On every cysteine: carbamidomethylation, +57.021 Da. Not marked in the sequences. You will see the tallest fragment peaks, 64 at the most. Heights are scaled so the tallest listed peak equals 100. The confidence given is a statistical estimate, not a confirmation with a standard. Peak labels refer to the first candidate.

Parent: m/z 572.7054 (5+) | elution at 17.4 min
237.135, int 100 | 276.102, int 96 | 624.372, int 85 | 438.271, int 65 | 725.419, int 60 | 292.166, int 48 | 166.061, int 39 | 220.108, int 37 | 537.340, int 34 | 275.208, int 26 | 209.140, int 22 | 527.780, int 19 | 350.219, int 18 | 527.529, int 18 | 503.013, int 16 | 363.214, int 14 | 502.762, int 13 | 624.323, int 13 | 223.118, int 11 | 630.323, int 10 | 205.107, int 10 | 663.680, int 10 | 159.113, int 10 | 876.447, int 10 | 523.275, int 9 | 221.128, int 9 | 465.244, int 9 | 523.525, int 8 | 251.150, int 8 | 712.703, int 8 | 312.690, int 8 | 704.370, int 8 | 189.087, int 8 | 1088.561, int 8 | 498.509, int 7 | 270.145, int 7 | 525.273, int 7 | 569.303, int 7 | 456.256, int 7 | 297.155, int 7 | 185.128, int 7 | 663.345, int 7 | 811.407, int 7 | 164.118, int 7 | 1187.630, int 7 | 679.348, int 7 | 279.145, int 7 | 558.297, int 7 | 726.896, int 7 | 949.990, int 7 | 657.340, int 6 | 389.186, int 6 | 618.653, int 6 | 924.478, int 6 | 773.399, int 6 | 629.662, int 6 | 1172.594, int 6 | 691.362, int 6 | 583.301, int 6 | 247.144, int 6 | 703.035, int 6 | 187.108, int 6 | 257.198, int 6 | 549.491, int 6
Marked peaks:
275.208  y2
438.271  y3
537.340  y4
624.372  y5
312.690  y5 2+
725.419  y6
363.214  y6 2+
1088.561  y9
1187.630  y10
726.896  y12 2+
237.135  b2
350.219  b3
465.244  b4
583.301  b10 2+
704.370  b12 2+
558.297  b14 3+
629.662  b16 3+
663.345  b17 3+
257.198  y2-H2O
209.140  a2
569.303  precursor-NH3 5+
159.113  SV-CO internal
187.108  SV internal
189.087  TS internal
251.150  HL internal
292.166  YK internal
663.680  b17 3+ isotope
Peptide call: VHLDKNQQTTIEHKVDTFTSVYKK - very high, 99%
Modified residues: none
Elemental formula: C127H203N35O40
Theoretical neutral mass: 2858.4927 Da
Precursor mass error: -0.7 ppm
Backbone bonds with an ion: 14 of 23
Protein match: Small ribosomal subunit protein eS7 (RpS7, Q9VA91)
Residues: 154-177
Observed mass: 2858.491 Da
Stretches of unproven order: V1-H2, K5-T10, I11-E12, H13-K14

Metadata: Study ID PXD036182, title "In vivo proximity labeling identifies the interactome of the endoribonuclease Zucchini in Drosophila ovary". The analysed material came from Drosophila melanogaster. Sample details: material: ovary; genotype: transgenic Zucchini-TurboID; treatment: bait: Zucchini-TurboID; extract: streptavidin-enriched biotinylated peptides. Cleaved with trypsin. Measured on Orbitrap Eclipse (HCD).